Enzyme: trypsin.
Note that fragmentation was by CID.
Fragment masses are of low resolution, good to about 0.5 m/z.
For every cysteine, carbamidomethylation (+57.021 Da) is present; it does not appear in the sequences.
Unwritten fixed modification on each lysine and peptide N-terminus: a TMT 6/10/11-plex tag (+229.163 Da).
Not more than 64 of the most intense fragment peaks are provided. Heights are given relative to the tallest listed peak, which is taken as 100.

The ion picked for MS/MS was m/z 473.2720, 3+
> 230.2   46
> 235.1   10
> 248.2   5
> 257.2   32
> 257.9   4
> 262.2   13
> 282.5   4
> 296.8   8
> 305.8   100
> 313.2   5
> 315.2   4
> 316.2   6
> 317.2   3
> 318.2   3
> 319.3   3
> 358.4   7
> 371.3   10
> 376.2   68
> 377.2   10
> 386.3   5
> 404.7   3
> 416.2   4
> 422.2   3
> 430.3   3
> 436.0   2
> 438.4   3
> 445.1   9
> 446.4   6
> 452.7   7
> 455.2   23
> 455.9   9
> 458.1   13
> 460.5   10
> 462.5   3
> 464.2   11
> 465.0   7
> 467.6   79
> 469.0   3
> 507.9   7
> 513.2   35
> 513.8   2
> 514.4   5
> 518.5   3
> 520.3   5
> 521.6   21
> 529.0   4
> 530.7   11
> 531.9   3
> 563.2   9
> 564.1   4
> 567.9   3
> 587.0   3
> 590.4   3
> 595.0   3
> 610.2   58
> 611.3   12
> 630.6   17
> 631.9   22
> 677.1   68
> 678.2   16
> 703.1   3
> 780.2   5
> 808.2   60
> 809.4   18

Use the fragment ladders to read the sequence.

Charge 3+ and m/z 473.2720 put the neutral mass of the precursor at 1416.794 Da.

y series, read from the C-terminus, beginning at water plus a proton (19.018):
y1 376.2: +357.2 = K(+229.16)
y2 513.2: +137.0 = H
y3 610.2: +97.0 = P
Difference between MH+ and the last y ion: 807.6 = an open gap

Take a proton (1.007) as the start and read the b series from the N-terminus:
b2 464.2: +463.2 = tentatively A + Y, or F + S, or H + P, or M(+15.99) + S, after taking off the terminal +229.16, order unknown
b3 563.2: +99.0 = V
b4 677.1: +113.9 = N
b5 808.2: +131.1 = M
Last b ion to whole peptide (MH+, less water): 591.6 = an open gap

Reading, N- to C-terminus: {463.2}VNMPHK (unresolved stretches are given as masses).

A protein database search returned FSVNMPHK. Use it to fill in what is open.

463.2 Da is (tmt)-FS, whose residues add up to 463.263.
Total: 1416.795 Da calculated, 1416.794 Da from the precursor.

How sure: 99%
Fragment annotation: 305.8 -> y3²⁺, 467.6 -> precursor-H2O³⁺, 376.2 -> y1, 677.1 -> b4, 808.2 -> b5, 610.2 -> y3, 513.2 -> y2, 257.2 -> y2²⁺, 521.6 -> b7²⁺ or y7²⁺, 809.4 -> b5 iso1, 678.2 -> b4 iso1, 611.3 -> y3 iso1, 464.2 -> b2, 371.3 -> y4²⁺, 563.2 -> b3, 564.1 -> b3 iso1